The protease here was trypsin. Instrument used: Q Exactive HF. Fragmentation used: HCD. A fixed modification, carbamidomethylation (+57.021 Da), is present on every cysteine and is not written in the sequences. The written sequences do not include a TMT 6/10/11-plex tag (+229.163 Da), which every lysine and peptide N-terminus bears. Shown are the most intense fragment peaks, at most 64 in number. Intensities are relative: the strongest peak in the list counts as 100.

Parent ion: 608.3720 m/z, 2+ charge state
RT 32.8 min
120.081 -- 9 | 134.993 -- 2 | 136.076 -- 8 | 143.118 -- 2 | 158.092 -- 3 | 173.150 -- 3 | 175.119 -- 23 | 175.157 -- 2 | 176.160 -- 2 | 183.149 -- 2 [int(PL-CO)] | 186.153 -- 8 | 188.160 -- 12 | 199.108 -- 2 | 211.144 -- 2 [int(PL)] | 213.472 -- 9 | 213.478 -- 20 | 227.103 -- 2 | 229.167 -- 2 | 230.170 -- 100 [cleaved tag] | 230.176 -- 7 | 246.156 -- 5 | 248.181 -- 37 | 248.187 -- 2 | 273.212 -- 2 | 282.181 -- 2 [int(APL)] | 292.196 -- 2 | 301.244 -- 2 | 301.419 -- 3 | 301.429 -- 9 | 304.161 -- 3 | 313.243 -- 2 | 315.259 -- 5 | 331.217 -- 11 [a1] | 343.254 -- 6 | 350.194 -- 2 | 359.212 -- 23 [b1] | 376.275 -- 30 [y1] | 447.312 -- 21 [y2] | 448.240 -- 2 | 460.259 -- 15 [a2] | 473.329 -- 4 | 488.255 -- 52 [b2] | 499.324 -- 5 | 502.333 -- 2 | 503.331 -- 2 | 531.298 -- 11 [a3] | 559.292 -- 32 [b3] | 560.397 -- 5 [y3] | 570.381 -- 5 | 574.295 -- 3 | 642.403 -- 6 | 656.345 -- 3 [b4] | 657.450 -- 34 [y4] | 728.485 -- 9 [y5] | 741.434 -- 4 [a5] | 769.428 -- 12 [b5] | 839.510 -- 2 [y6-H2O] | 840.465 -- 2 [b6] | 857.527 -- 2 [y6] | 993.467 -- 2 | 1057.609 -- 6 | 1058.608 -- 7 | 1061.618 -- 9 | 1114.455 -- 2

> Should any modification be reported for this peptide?
Modifications to report: none.

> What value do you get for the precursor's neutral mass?
1214.729 Da, where the mass equals 2 times (m/z − 1.00728).

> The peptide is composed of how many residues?
7 residues in total.

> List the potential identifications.
#1 EEAPLAK - 99%

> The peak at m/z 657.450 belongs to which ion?
At m/z 657.450 the ion is y4, which denotes the last 4 residues (PLAK), charge 1+.